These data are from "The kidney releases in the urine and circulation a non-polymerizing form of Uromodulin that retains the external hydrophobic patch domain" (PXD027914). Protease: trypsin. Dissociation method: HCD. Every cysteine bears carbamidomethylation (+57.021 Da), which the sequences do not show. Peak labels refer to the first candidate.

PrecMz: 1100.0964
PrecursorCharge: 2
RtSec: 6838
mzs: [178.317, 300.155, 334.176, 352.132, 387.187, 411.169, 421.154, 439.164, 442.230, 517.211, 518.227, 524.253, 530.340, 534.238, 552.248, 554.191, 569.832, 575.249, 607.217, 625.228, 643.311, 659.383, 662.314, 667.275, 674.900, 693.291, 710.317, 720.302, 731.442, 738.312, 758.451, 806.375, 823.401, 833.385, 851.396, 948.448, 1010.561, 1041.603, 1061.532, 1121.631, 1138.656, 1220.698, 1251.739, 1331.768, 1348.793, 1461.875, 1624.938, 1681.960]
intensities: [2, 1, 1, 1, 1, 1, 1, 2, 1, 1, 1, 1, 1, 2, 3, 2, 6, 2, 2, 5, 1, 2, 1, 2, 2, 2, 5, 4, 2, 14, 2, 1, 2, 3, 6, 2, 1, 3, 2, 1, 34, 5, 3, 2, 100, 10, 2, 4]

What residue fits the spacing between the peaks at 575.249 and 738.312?
They sit 163.063 apart, and that matches tyrosine (Y) (residue mass 163.063).

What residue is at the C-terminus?
Lysine, K.

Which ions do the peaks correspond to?
y(4)+ (530.340) | y(5)+ (659.383) | y(6)+ (758.451) | y(9)+ (1041.603) | y(10)+ (1138.656) | y(10)++ (569.832) | y(11)+ (1251.739) | y(12)+ (1348.793) | y(12)++ (674.900) | y(13)+ (1461.875) | y(13)++ (731.442) | y(14)+ (1624.938) | y(15)+ (1681.960) | b(3)+ (300.155) | b(4)+ (387.187) | b(5)+ (518.227) | b(6)+ (575.249) | b(7)+ (738.312) | b(8)+ (851.396) | b(9)+ (948.448) | b(10)+ (1061.532) | y(10)-NH3+ (1121.631) | y(12)-NH3+ (1331.768) | b(7)-H2O+ (720.302) | b(8)-H2O+ (833.385) | a(7)+ (710.317) | a(8)+ (823.401) | internal GYI (334.176) | internal MGY (352.132) | internal SMGY (439.164)

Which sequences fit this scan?
IADSMGYIPLPPSVVEQVRK
Confidence: 99%
Other candidates: none

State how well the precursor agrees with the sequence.
theoretical_mz=1100.0957; error=+0.6 ppm.